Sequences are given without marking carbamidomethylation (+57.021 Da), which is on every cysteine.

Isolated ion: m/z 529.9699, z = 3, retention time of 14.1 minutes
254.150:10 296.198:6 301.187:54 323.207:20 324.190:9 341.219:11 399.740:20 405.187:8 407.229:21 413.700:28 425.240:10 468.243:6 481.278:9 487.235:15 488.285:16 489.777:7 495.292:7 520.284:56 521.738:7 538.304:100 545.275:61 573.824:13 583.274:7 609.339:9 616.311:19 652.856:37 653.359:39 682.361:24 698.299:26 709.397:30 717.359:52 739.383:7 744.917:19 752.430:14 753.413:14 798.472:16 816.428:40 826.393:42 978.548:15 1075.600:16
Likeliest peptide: VALSAAPPKAPANRPGA (99%)
Monoisotopic mass: 1586.8893 Da; Matched intensity: 37%; Bonds covered: 8 of 16; Taxon: Myxococcus xanthus; Measured neutral mass: 1586.888 Da; Residues the ladder does not order: P8-A10, P11-A17
Ion assignments: 323.207 internal PPK, 489.777 y10²⁺, 495.292 b6-H2O, 538.304 y11²⁺, 573.824 y12²⁺, 609.339 y13²⁺, 652.856 y14²⁺, 653.359 y14²⁺ M+1, 682.361 y7, 709.397 y15²⁺, 744.917 y16²⁺, 978.548 y10, 1075.600 y11
Likely interfering peptide: QLVTAPM(ox)PGK, 2+, precursor 529.29. Ions: 301.187 y3, 341.219 b3, 545.275 y5, 616.311 y6, 717.359 y7, 816.428 y8

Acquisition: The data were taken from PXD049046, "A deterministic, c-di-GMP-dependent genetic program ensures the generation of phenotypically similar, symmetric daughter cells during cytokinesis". Sample species: Myxococcus xanthus. The sample: material: cells; treatment: biotin 100 µM and cephalexin 35 µg/ml; time: 4 h; medium: 1% CTT liquid medium; extract: streptavidin enrichment of biotinylated proteins, on-bead tryptic digest. Enzymatic digestion was performed using trypsin. Data were collected with HCD fragmentation on Orbitrap Exploris 480.